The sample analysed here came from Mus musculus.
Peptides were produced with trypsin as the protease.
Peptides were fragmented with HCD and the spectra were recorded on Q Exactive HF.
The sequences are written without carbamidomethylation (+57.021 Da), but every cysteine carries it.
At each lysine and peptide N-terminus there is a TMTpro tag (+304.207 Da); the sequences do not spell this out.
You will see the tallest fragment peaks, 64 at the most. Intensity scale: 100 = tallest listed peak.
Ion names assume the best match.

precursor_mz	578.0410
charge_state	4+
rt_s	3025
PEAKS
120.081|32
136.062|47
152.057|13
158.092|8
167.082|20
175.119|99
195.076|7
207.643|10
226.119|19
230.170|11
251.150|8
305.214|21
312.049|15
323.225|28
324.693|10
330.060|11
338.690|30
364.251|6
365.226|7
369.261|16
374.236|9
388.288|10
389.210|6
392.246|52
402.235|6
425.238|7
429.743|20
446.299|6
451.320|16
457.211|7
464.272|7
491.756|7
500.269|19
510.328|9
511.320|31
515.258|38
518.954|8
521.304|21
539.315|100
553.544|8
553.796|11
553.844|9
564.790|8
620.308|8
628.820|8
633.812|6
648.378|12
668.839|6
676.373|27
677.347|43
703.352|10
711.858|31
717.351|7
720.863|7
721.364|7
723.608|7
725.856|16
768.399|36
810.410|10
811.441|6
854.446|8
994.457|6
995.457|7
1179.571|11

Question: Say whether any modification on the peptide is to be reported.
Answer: Yes. The peptide carries the following: phosphorylation on S5.

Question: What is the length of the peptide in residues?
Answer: Number of residues: 16.

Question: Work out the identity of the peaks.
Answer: 120.08 is imm. F, 158.09 is y1-NH3, 175.12 is y1, 226.12 is PQ internal, 251.15 is HL internal, 305.21 is whole tag, 338.69 is b3^2+, 364.25 is a1, 392.25 is b1, 429.74 is b5-H3PO4^2+, 491.76 is y8-NH3^2+, 500.27 is y8^2+, 511.32 is a2, 515.26 is y4, 521.30 is b2-H2O, 539.32 is b2, 553.54 is p-H3PO4^4+, 553.80 is p-H3PO4^4+ iso1, 564.79 is y9^2+, 620.31 is y10-NH3^2+, 628.82 is y10^2+, 648.38 is a3, 668.84 is y11-NH3^2+, 676.37 is b3, 677.35 is y11^2+, 711.86 is y12-H3PO4^2+, 768.40 is y13-H3PO4^2+, 854.45 is y7-NH3

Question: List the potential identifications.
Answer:
* SFHLS[Phospho]PQEQSIRPQDR: very strong, 99%

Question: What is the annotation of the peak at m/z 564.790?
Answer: What appears at m/z 564.790 is y9^2+, namely the last 9 residues (EQSIRPQDR), charge 2+.

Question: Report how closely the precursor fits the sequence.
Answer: The m/z calculates to 578.0394, so the error is +2.7 ppm.

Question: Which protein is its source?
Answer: Kinetochore-associated protein DSN1 homolog (Dsn1, Q9CYC5), residues 75 to 90.

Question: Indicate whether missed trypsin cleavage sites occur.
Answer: No.